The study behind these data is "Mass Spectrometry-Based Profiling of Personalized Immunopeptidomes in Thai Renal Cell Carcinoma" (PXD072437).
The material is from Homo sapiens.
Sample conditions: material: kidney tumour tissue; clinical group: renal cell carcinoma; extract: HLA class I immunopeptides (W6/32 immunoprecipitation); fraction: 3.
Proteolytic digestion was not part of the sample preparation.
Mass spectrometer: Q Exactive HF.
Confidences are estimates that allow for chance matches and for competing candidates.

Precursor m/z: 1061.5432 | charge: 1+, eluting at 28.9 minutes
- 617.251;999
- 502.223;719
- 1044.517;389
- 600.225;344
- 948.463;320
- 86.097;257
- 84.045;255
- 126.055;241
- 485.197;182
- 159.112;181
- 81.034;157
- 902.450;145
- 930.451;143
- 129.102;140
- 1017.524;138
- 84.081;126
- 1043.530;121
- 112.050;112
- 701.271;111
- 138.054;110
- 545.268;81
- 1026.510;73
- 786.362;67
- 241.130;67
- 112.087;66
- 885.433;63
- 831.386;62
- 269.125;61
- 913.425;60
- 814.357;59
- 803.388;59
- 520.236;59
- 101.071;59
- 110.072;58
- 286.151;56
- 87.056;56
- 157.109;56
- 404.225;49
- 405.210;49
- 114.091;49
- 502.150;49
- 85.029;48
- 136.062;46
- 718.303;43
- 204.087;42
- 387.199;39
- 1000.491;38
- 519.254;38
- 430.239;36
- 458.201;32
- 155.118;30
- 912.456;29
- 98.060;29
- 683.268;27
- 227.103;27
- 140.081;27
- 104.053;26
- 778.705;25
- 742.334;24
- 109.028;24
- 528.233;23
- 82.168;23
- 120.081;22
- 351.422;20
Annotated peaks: {"286.151": "b2 +RE", "387.199": "b3 +T", "502.223": "b4 +D", "617.251": "b5 +D", "718.303": "b6 +T", "831.386": "b7 +L", "930.451": "b8 +V", "114.091": "y1-H2O", "485.197": "b4-NH3", "600.225": "b5-NH3", "701.271": "b6-NH3", "814.357": "b7-NH3", "912.456": "b8-H2O", "913.425": "b8-NH3", "803.388": "a7", "1043.530": "prec-H2O", "1044.517": "prec-NH3", "84.045": "imm(E-H2O)", "86.097": "imm(L/I)", "112.087": "imm(R-NH3)"}
Candidates, best first:
- RETDDTLVL (prob. 0.99)
PTMs: none; Molecular formula: C44H76N12O18; Mass error: -3.9 ppm; Explained intensity: 56%; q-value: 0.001; Observed mass: 1060.536 Da; Stretches of unproven order: R1-E2